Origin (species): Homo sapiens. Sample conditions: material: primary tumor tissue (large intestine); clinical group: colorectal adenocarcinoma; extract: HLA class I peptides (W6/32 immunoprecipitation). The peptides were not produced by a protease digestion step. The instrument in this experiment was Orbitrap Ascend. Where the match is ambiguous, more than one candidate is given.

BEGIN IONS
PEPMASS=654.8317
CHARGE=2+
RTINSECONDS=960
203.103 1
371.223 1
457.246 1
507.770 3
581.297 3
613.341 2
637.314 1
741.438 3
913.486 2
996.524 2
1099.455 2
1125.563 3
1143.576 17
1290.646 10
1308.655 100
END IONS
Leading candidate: REKQAKGDTEF, probability 99%
Elemental formula: C55H89N17O20 | Precursor error: +1.4 ppm | Share of listed intensity explained: 89% | Cleavages seen: 5 of 10 | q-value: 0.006 | Species: Homo sapiens | Neutral mass: 1307.649 Da
Marked peaks:
1308.655: p
1143.576: b10
1125.563: b10-H2O
741.438: b6
507.770: b9++
913.486: b8
996.524: b9-H2O
613.341: b5
457.246: b8++
371.223: b6++